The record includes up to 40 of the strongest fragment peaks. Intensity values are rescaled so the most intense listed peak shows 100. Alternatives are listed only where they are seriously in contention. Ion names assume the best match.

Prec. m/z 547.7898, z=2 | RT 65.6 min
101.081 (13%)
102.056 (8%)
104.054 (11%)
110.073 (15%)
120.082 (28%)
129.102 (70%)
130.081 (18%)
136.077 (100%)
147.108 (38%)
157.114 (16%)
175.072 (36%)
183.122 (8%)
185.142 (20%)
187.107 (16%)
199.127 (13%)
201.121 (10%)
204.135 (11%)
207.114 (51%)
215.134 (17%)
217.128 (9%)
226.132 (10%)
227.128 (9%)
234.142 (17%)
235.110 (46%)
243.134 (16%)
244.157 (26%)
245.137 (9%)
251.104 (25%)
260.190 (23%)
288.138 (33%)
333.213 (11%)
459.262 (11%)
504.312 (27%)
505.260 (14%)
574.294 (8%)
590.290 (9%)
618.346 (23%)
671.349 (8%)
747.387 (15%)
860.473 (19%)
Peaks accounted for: 234.142 [y2] | 333.213 [y3] | 505.260 [y5] | 618.346 [y6] | 747.387 [y7] | 860.473 [y8] | 235.110 [b2] | 129.102 [y1-H2O] | 207.114 [a2] | 102.056 [Imm-E] | 136.077 [Imm-Y]
Peptide candidates:
1. YALEIGDVSK (high, 99%)
Modifications: none
Formula: C49H79N11O17
Theoretical neutral mass: 1093.5655 Da
Cleavages seen: 6 of 9
Stretches of unproven order: Y1-A2, G6-D7, S9-K10

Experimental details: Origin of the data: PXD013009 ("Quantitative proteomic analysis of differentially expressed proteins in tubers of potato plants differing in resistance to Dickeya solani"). Source species: Solanum tuberosum. Sample details: material: tuber tissue. Protein cleavage by trypsin. The instrument in this experiment was Q Exactive.